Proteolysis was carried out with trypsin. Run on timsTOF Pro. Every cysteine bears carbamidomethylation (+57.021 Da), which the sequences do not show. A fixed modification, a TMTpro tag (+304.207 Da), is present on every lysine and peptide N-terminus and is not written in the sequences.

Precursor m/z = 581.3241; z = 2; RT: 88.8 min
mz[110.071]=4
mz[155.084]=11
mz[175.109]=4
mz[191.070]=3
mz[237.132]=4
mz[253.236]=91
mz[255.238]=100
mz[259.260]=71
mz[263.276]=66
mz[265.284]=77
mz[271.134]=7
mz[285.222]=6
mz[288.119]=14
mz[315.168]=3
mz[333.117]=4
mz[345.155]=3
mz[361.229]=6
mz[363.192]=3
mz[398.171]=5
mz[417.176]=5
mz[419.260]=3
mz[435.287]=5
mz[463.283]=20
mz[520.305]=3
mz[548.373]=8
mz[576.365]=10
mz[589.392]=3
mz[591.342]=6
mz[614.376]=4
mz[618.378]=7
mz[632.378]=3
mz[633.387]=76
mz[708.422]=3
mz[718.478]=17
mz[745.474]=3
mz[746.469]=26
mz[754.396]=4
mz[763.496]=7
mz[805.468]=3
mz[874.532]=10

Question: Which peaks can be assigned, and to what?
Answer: y3 at 288.119 | b2 at 463.283 | b3 at 576.365 | b4 at 633.387 | b5 at 746.469 | b6 at 874.532 | y4-H2O at 398.171 | a2 at 435.287 | a3 at 548.373 | a5 at 718.478

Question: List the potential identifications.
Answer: GTIGLQPGD (99%)

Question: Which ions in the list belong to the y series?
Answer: y3.

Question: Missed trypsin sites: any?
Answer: None.

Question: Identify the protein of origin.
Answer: UDP-glucose:glycoprotein glucosyltransferase 1 (Uggt1, A0A9J7EYJ7), residues 392 to 400 (other genes whose proteins hold it: 1).

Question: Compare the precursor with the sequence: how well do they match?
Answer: Expected m/z 581.3254; deviation -2.2 ppm.